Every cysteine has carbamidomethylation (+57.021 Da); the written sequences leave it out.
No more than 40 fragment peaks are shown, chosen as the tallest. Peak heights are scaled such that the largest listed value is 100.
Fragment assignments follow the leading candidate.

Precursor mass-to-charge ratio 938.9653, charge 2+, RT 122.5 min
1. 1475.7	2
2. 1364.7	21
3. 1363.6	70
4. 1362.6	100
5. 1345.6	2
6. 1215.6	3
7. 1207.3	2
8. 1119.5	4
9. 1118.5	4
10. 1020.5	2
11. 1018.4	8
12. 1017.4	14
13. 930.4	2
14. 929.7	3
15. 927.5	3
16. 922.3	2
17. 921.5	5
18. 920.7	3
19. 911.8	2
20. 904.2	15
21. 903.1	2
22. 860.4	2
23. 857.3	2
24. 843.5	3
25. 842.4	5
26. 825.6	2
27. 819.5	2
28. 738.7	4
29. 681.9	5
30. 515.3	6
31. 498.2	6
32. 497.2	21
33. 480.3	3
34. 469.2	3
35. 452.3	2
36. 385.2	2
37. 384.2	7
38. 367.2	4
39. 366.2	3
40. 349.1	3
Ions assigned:
1362.6 → y12
1363.6 → y12 M+1
497.2 → b5-H2O
1017.4 → y9
1018.4 → y9 M+1
384.2 → b4-H2O
515.3 → b5
681.9 → y12++
842.4 → b8-H2O
1118.5 → y10
860.4 → b8
1475.7 → y13
1345.6 → y12-NH3
Interpretation: SNLSIPFTPEDIADETK
Confidence in the match: 0.90
Lower-ranked matches: -
Intensity explained: 69% | Bonds covered: 4 of 16 | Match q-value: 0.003 | Measured neutral mass: 1875.916 Da | Termini: one end was not made by the enzyme

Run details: Sample: Magallana gigas. Recorded for this sample: material: gill mitochondria; extract: phosphoprotein-enriched mitochondrial proteins. Enzyme: trypsin. Fragmentation mode: CID. Fragments were measured at unit resolution, so match them within 0.5 m/z.